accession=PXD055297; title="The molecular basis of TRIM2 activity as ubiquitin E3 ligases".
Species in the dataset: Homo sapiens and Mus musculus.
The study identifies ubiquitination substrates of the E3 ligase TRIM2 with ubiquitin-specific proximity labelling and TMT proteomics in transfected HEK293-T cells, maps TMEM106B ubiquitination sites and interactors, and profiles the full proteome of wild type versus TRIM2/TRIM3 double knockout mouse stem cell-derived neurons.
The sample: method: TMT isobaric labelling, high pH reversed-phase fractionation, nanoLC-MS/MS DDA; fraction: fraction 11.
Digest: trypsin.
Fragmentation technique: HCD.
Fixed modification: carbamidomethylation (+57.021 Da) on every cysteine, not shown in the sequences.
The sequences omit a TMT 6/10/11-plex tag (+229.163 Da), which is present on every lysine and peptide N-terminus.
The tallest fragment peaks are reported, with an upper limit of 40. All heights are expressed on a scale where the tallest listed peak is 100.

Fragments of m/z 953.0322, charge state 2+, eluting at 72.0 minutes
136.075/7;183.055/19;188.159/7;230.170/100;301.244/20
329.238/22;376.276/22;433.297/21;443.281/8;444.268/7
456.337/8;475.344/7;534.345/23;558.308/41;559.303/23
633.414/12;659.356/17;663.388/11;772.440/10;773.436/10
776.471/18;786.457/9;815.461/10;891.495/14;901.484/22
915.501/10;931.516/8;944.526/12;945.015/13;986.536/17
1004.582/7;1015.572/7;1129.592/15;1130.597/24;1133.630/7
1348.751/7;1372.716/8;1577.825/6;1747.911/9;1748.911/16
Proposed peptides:
  VNDTIQ[Deamidated]IDLETGK | secure
Theoretical neutral mass: 1904.0508 Da
Taxon: Homo sapiens
Order taken from the database: none
Explained peaks: 230.170 [cleaved tag] | 301.244 [a1] | 329.238 [b1] | 376.276 [y1] | 433.297 [y2] | 443.281 [b2] | 534.345 [y3] | 558.308 [b3] | 659.356 [b4] | 663.388 [y4] | 772.440 [b5] | 776.471 [y5] | 891.495 [y6] | 901.484 [b6] | 944.526 [precursor-NH3++] | 1004.582 [y7] | 1129.592 [b8] | 1133.630 [y8]